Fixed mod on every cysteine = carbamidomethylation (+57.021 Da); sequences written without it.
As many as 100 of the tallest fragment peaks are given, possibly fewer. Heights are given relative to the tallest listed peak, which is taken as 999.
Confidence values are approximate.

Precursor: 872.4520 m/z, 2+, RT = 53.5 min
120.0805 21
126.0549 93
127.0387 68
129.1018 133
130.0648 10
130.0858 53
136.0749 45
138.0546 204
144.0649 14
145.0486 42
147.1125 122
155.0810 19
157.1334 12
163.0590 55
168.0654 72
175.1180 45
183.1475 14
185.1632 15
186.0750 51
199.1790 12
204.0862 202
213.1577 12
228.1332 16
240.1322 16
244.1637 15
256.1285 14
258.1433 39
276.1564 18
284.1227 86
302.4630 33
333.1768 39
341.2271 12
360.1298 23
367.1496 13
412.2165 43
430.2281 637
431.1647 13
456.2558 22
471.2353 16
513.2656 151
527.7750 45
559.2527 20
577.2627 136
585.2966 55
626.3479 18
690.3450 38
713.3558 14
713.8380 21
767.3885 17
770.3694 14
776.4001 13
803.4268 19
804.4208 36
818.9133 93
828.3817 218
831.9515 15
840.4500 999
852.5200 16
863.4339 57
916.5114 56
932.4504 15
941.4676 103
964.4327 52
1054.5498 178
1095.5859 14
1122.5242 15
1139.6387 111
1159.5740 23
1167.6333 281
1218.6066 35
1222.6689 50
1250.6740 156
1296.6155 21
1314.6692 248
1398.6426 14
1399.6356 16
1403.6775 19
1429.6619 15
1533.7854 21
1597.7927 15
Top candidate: ALRDEGADLLIM(+15.99)PGEK
Assignment confidence: firm, 99%
Other contenders: none
Elemental formula: C74H126N20O26S; Theoretical neutral mass: 1742.8873 Da; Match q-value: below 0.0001; Source protein: Transferrin (A0A7M7QMN1); Location: 440-455; Protein's organism: Nasonia vitripennis
Fragment annotation:
m/z 129.1018: y1-H2O
m/z 130.0858: y1-NH3
m/z 147.1125: y1
m/z 155.0810: PG internal
m/z 157.1334: a2
m/z 258.1433: y2-H2O
m/z 276.1564: y2
m/z 284.1227: PGE internal
m/z 333.1768: y3
m/z 341.2271: b3
m/z 412.2165: y4-H2O
m/z 430.2281: y4
m/z 456.2558: b4
m/z 471.2353: b9++
m/z 513.2656: y5-CH4SO
m/z 527.7750: b10++
m/z 559.2527: y5-H2O
m/z 577.2627: y5
m/z 585.2966: b5
m/z 626.3479: y6-CH4SO
m/z 690.3450: y6
m/z 713.3558: b7
m/z 803.4268: y7
m/z 828.3817: b8
m/z 840.4500: precursor-CH4SO++
m/z 852.5200: y8-CH4SO
m/z 863.4339: precursor-H2O++
m/z 916.5114: y8
m/z 941.4676: b9
m/z 1054.5498: b10
m/z 1139.6387: a11
m/z 1167.6333: b11
m/z 1250.6740: b12-CH4SO
m/z 1314.6692: b12
m/z 1403.6775: y13
m/z 1533.7854: b15-CH4SO
m/z 1597.7927: b15

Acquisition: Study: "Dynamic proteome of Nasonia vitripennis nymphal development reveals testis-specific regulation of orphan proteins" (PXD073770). The sample was sourced from Nasonia vitripennis. The sample was digested using trypsin. The instrument used was Q Exactive HF.